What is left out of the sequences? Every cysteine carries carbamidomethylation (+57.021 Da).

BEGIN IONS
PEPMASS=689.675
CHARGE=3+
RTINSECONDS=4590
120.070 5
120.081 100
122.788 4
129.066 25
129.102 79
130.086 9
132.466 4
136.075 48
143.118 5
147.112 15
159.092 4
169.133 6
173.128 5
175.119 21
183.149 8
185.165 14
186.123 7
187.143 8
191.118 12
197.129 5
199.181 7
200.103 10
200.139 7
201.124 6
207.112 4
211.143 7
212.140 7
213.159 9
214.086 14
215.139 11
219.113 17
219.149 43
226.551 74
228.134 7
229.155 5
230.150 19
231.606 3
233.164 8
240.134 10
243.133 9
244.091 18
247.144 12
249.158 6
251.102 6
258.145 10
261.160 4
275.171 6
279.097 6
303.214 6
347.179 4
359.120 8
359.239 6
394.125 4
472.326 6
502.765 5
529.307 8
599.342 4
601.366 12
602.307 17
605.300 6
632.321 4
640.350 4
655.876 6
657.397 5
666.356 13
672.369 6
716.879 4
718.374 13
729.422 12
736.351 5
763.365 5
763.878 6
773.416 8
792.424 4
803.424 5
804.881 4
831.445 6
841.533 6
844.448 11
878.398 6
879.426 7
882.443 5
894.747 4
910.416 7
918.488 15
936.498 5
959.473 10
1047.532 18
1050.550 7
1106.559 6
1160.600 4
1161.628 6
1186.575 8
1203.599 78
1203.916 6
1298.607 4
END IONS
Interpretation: GADDYLTKPFDNEELLAR - firm
Mods: none
Elemental formula: C91H139N23O32
Intensity explained: 35%
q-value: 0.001
From protein: Response regulator with CheY-like receiver domain and winged-helix DNA-binding domain (Ferpe_0988, H9UC55)
Residues: 98-115
Observed mass: 2066.003 Da
Termini: one end was not made by the enzyme
Order not fixed by the main ion series: G1-A2, N12-E13, L16-A17
Assigned peaks:
120.08 → immonium F
1203.60 → y10
136.08 → immonium Y
129.07 → b2
175.12 → y1
244.09 → b3
602.31 → y10++
666.36 → y11++
601.37 → y5
844.45 → y7
959.47 → y8
773.42 → y13++
1186.58 → y10-NH3
359.12 → b4
1106.56 → y9
359.24 → y3
472.33 → y4
394.13 → internal-DDY
716.88 → y12++

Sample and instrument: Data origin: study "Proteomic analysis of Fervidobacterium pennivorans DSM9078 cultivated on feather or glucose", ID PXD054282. Sample source (organism): Fervidobacterium pennivorans DSM 9078. Conditions of this sample: strain: DSM 9078; genome: CP003260. Digestion enzyme: trypsin. Instrument used: Orbitrap Exploris 480.